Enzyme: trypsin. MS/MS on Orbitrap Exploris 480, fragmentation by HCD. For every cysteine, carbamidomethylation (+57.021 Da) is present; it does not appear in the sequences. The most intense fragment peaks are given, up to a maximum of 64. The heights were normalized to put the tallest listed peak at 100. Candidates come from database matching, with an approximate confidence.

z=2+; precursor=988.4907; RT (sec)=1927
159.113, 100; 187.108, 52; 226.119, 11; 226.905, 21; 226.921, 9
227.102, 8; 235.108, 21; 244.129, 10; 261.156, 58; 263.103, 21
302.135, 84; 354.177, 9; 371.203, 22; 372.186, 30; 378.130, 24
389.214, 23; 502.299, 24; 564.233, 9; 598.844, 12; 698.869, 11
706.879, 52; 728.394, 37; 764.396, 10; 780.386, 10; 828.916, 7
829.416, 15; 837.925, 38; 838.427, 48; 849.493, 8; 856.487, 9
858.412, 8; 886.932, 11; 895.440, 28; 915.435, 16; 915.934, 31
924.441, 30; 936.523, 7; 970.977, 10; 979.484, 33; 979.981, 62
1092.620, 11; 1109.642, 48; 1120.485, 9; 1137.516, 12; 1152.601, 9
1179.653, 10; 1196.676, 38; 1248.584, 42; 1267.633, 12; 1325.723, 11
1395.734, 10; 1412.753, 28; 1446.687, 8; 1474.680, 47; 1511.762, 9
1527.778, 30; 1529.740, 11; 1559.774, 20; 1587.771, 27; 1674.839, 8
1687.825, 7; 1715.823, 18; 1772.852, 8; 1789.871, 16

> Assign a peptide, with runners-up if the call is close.
1. SVDFDSESPRKPEIQNK	0.99

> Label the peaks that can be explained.
mz,ion
159.113,a2
302.135,b3
979.981,precursor-NH3++
261.156,y2
706.879,y12++
187.108,b2
838.427,y14++ iso1
1109.642,y9
1474.680,b13
1248.584,b11
1196.676,y10
837.925,y14++
728.394,y6
979.484,precursor-H2O++
915.934,b16++ iso1
372.186,y3-NH3
1527.778,y13
1412.753,y12
895.440,y15++
1587.771,b14
502.299,y4
378.130,DFD internal
389.214,y3
371.203,y3-H2O
263.103,DF internal
235.108,DF-CO internal
1559.774,a14
1715.823,b15
1789.871,y15
915.435,b16++
829.416,y14-NH3++
598.844,y10++
1325.723,y11
1092.620,y9-NH3
886.932,y15-NH3++
244.129,y2-NH3
1179.653,y10-NH3
764.396,y13++
1395.734,y12-NH3
1120.485,b10
856.487,y7
564.233,b5
1674.839,y14
858.412,b15++
227.102,PE internal
1446.687,a13
1772.852,y15-NH3
828.916,y14-H2O++
1687.825,a15

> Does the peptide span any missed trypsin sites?
The peptide has 1, after R10.

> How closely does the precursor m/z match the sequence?
The expected m/z is 988.4896, making the error +1.1 ppm.

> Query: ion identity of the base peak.
The ion a2 gives the peak at m/z 159.113; it corresponds to the first 2 residues (SV), charge 1+, minus CO.

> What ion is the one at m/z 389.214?
For m/z 389.214, the assignment is y3: the last 3 residues (QNK), charge 1+.